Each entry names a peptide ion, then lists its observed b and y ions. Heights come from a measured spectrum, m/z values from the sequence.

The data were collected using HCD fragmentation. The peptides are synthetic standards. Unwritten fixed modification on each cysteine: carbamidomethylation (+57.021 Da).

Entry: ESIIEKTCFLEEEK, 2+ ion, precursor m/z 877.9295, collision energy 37
(147.113,738) y1
(217.082,999) b2
(276.155,402) y2
(330.166,725) b3
(405.198,238) y3
(443.250,369) b4
(534.241,417) y4
(647.325,290) y5
(801.435,223) b7
(954.424,392) y7
(1055.471,746) y8
(1183.566,246) y9
(1312.609,608) y10

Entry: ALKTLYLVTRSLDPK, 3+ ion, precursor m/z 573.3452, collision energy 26
(147.113,47) y1
(185.128,24) b2
(244.166,999) y2
(313.223,22) b3
(359.193,2) y3
(414.271,34) b4
(527.355,31) b5
(580.364,22) b10++
(596.340,13) y10++
(623.880,14) b11++
(652.882,19) y11++
(680.422,7) b12++
(690.419,18) b6
(703.406,82) y12++
(737.935,947) b13++
(767.454,55) y13++
(786.461,10) b14++
(803.503,13) b7
(902.571,8) b8
(1003.619,3) b9

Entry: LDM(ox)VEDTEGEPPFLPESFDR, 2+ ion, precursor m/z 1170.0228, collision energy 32
(175.119,101) y1
(290.146,24) y2
(376.154,244) b3
(475.222,46) b4
(524.246,82) y4
(602.803,32) y10++
(604.265,31) b5
(719.292,25) b6
(750.342,514) y6
(820.339,35) b7
(863.426,133) y7
(949.382,20) b8
(1010.494,47) y8
(1107.547,68) y9
(1135.446,53) b10
(1204.600,999) y10
(1333.642,40) y11
(1390.664,149) y12
(1519.706,55) y13
(1620.754,60) y14
(1735.781,29) y15
(1864.824,22) y16

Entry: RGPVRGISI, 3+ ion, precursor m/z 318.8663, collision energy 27
(132.102,490) y1
(214.130,109) b2
(219.134,127) y2
(283.680,310) b5++
(312.190,806) b6++
(368.732,510) b7++
(389.239,83) y4
(410.251,82) b4
(412.248,999) b8++
(736.458,88) b7

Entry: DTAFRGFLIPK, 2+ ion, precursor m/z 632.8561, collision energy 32
(147.113,108) y1
(217.082,9) b2
(244.166,999) y2
(288.119,2) b3
(357.250,25) y3
(398.193,11) b7++
(454.735,18) b8++
(489.300,2) y8++
(524.819,6) y9++
(559.803,2) b10++
(575.343,41) y10++
(591.289,23) b5
(648.310,5) b6
(674.424,4) y6
(795.378,73) b7
(830.525,1) y7
(908.462,367) b8
(1021.547,758) b9
(1048.630,9) y9

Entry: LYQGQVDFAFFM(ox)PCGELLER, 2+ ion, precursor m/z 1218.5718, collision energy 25
(175.119,90) y1
(277.155,36) b2
(304.162,84) y2
(405.213,103) b3
(417.246,91) y3
(462.235,32) b4
(530.330,87) y4
(590.293,116) b5
(659.372,11) y5
(689.362,181) b6
(716.394,80) y6
(804.389,118) b7
(874.395,8) y14++
(876.424,27) y7
(951.457,106) b8
(973.477,999) y8
(987.958,23) y16++
(1016.469,70) y17++
(1022.494,175) b9
(1080.498,177) y18++
(1120.513,355) y9
(1162.030,33) y19++
(1169.563,132) b10
(1267.581,355) y10
(1316.631,115) b11
(1414.649,476) y11
(1463.666,174) b12
(1485.687,297) y12
(1632.755,138) y13
(1747.782,295) y14
(1846.850,96) y15
(1906.814,13) b16

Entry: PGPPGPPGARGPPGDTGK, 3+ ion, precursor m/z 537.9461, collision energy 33
(147.113,249) y1
(155.081,519) b2
(204.134,184) y2
(252.134,133) b3
(305.182,275) y3
(336.172,28) y7++
(349.187,59) b4
(406.208,55) b5
(477.230,22) y5
(506.762,27) y11++
(555.289,84) y12++
(568.304,34) b13++
(603.815,280) y13++
(632.326,311) y14++
(654.328,97) b15++
(671.336,115) y7
(680.852,999) y15++
(728.357,640) y8
(728.373,640) b9
(729.378,479) y16++
(757.889,425) y17++
(1109.570,37) y12

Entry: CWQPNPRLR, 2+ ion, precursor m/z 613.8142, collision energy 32
(175.119,999) y1
(288.203,66) y2
(347.117,535) b2
(376.730,214) y6++
(440.759,67) y7++
(475.176,330) b3
(526.758,36) b8++
(533.799,83) y8++
(541.357,101) y4
(655.400,36) y5
(752.453,493) y6
(880.511,113) y7
(939.425,79) b7
(1052.509,428) b8

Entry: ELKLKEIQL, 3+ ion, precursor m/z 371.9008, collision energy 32
(132.102,999) y1
(243.134,550) b2
(306.708,128) b5++
(371.229,565) b3
(372.237,138) y6++
(427.771,76) b7++
(484.313,186) b4
(612.408,177) b5
(741.451,80) b6